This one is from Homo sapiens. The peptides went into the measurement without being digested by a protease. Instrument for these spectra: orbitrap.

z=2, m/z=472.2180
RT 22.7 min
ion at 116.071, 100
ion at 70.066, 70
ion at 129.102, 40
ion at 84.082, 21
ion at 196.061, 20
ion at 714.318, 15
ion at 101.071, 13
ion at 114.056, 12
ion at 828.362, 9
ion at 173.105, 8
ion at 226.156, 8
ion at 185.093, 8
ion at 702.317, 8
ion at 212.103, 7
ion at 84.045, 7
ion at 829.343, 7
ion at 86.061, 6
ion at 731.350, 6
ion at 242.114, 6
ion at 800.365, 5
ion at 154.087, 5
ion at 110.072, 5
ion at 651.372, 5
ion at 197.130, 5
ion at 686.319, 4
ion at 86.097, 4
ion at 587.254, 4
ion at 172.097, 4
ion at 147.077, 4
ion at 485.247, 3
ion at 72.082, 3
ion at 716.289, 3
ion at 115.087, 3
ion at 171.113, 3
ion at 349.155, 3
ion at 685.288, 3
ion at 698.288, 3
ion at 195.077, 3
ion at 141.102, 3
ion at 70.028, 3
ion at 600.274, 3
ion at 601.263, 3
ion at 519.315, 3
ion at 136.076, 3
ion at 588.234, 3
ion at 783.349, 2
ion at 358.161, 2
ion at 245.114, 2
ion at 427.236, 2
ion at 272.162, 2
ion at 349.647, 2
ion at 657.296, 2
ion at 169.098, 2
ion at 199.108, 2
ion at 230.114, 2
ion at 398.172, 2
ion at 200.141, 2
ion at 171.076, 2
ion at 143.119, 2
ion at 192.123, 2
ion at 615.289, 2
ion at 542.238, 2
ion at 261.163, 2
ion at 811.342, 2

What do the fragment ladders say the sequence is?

Precursor neutral mass is 942.421 Da (m/z 472.2180, charge state 2+).

y ions in order from the C-terminus, measured from water plus a proton (19.018):
y1 116.071: +97.053 = P
y2 230.114: +114.043 = N
y(n) 615.289: +385.175 = a gap (residues unknown)
y(n) 702.317: +87.028 = S
The gap from the last y ion to the whole peptide (MH+) is 241.11, which corresponds to a gap (residues unknown)

From the N-terminus, the b series, with one proton (1.007) as its origin:
b1 114.056: +113.049 = A with the terminal +42.01
b2 242.114: +128.058 = Q
b4 485.247: +243.133 = possibly D + K, or R + S
b5 600.274: +115.027 = D
b6 657.296: +57.022 = G
b7 714.318: +57.022 = G
b8 828.362: +114.044 = N
The last b ion falls 97.06 short of MH+ minus water, which corresponds to P

Given the precursor mass, the b ion at 485.247 and the y ion at 615.289 break bonds that are 156.10 apart: R

The peptide in the match is [Acetyl]-AQSRDGGNP, at 942.416 Da by calculation.

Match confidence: firm, 99%
Fragment ions: 70.066 = immonium P, 84.045 = immonium Q-NH3, 86.061 = a1, 101.071 = immonium Q, 114.056 = b1, 116.071 = y1, 212.103 = y2-H2O, 230.114 = y2, 242.114 = b2, 485.247 = b4, 600.274 = b5, 615.289 = y6, 657.296 = b6, 685.288 = y7-NH3, 686.319 = a7, 702.317 = y7, 714.318 = b7, 800.365 = a8, 811.342 = b8-NH3, 828.362 = b8